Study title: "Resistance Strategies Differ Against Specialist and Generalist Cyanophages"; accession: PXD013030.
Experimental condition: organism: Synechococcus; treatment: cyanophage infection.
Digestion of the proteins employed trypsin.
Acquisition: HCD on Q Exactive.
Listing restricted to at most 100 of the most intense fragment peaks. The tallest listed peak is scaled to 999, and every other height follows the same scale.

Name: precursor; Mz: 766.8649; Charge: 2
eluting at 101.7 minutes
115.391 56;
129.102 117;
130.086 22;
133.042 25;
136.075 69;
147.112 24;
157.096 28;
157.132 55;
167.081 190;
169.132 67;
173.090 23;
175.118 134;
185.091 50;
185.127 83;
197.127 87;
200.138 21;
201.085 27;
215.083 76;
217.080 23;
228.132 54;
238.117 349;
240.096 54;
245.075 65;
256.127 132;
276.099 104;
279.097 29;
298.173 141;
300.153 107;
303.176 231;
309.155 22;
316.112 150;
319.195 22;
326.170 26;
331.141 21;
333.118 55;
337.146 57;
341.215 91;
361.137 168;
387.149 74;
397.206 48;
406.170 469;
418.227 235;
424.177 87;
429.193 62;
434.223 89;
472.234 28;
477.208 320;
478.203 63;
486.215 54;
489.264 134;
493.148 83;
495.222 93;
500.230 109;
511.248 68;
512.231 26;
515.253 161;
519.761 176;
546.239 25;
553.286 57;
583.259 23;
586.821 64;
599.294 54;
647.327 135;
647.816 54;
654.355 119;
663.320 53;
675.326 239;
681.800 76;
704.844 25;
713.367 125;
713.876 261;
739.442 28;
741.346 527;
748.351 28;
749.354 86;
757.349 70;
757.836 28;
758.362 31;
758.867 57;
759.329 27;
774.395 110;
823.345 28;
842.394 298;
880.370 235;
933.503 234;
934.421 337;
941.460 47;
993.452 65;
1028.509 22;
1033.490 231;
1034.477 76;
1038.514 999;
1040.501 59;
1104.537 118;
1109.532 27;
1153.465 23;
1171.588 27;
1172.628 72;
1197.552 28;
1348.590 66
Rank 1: LADEAVC(cam)VGEAPSSK
Confidence in the match: almost certain
Modifications: carbamidomethylation on C7
Calculated monoisotopic mass: 1531.7188 Da
Precursor mass error: -2.3 ppm
Share of listed intensity explained: 20%
Bonds covered: 10 of 14
Precursor neutral mass: 1531.715 Da
Specificity: one end was not made by the enzyme
Stretches of unproven order: L1-A2, G9-E10, P12-S14
Ions assigned:
129.102 y1-H2O
130.086 y1-NH3
133.042 C(cam) immonium
147.112 y1
157.132 a2
185.127 b2
300.153 b3
418.227 y4
429.193 b4
472.234 y5-NH3
489.264 y5
500.230 b5
599.294 b6
675.326 y7
759.329 b7
774.395 y8
934.421 y9
1033.490 y10
1104.537 y11
1348.590 y13